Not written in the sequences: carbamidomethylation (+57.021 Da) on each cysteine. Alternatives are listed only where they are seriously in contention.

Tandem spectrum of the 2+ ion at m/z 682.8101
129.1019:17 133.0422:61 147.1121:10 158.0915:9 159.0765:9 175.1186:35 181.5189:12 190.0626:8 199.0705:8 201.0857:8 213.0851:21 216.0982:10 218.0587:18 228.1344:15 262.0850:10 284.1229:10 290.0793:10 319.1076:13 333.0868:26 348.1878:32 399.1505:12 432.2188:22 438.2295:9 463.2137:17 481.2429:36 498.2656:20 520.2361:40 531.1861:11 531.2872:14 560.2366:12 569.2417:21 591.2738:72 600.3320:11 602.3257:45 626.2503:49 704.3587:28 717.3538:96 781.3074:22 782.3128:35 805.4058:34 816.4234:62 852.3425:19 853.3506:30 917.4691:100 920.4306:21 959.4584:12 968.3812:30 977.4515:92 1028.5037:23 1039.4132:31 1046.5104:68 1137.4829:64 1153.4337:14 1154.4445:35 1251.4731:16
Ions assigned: [(129.10, "y(1)-18"), (133.04, "immonium C(cam)"), (147.11, "y(1)"), (228.13, "b(3)"), (333.09, "internal CGD"), (348.19, "y(4)"), (463.21, "y(5)"), (520.24, "y(6)"), (560.24, "y(12)-18^2"), (569.24, "y(12)^2"), (591.27, "y(7)"), (704.36, "y(8)"), (805.41, "y(9)"), (920.43, "y(10)"), (977.45, "y(11)"), (1137.48, "y(12)")]
Assignment: AGVCGDTLAGDGGSK (secure)
Molecular formula: C53H89N17O23S | Theoretical neutral mass: 1363.6038 Da | Mass error: +1.4 ppm | Matched intensity: 36% | Protein match: Bromodomain-containing protein (TGME49_306460, S8EVL0) | Protein positions: 305-319 | Protein's organism: Toxoplasma gondii | Measured neutral mass: 1363.606 Da

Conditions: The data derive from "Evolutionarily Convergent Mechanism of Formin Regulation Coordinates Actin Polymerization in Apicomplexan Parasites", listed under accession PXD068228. This one is from Toxoplasma gondii ME49. The peptides come from proteins digested with trypsin. Acquired on Orbitrap Eclipse.